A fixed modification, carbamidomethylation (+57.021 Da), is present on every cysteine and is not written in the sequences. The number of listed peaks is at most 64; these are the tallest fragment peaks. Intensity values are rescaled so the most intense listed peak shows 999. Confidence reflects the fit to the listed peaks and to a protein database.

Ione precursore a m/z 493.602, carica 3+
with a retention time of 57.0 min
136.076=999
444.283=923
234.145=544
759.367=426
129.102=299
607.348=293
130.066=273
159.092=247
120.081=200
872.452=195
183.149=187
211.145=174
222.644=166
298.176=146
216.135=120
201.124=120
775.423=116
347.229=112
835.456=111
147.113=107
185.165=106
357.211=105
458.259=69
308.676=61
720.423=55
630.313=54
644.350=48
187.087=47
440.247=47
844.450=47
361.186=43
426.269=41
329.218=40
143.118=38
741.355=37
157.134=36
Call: KLDTWDLYPLSK [99%]
PTMs: none | Theoretical neutral mass: 1477.7817 Da | Intensity explained: 84% | Bond coverage: 9 of 11 | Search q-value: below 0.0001 | Observed mass: 1477.784 Da | Order taken from the database: K1-D3
What each peak is:
129.102,y1-H2O
136.076,imm. Y
147.113,y1
159.092,imm. W
183.149,int PL-CO
201.124,int LS
211.145,int PL
216.135,y2-H2O
222.644,y4++
234.145,y2
298.176,int PLS
329.218,a3
347.229,y3
357.211,b3
426.269,y4-H2O
440.247,b4-H2O
444.283,y4
458.259,b4
607.348,y5
720.423,y6
741.355,b6-H2O
759.367,b6
835.456,y7
872.452,b7

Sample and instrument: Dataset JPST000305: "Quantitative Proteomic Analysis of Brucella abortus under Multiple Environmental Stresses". Organism(s): Brucella abortus. Sample conditions: strain: 104-M; material: cells. Proteolysis: trypsin. The measurements were made on Q Exactive.